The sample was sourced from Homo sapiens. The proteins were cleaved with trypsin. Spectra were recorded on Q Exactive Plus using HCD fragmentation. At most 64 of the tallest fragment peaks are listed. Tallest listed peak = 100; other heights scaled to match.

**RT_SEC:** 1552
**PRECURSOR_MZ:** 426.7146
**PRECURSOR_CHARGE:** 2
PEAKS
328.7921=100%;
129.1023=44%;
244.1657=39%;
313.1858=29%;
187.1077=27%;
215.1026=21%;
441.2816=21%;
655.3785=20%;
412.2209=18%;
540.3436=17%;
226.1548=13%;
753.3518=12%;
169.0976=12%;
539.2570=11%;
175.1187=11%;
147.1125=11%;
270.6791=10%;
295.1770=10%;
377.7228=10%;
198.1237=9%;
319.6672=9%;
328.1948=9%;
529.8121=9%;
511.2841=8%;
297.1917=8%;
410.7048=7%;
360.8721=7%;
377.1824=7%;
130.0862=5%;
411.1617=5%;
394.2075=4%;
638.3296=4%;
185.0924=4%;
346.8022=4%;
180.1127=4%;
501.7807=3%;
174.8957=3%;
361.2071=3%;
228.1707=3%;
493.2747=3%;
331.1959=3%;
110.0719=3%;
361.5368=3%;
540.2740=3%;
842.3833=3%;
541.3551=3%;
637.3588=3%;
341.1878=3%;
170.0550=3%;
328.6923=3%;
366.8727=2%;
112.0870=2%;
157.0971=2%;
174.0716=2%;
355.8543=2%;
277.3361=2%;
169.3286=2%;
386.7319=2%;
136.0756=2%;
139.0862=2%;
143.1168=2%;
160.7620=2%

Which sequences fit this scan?
VDVKS[+79.9663]PK [99%]

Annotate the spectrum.
y1: 147.1125
y2: 244.1657
y3: 411.1617
y4: 539.2570
y5: 638.3296
y5^2: 319.6672
y6: 753.3518
y6^2: 377.1824
b2: 215.1026
y1-H2O: 129.1023
y1-NH3: 130.0862
y2-H2O: 226.1548
y3-H3PO4: 313.1858
y4-H3PO4: 441.2816
y5-H3PO4: 540.3436
y5-H3PO4^2: 270.6791
y6-H3PO4: 655.3785
y6-H3PO4^2: 328.1948
b5-H3PO4: 511.2841
a2: 187.1077
p-H3PO4^2: 377.7228
int(VK): 228.1707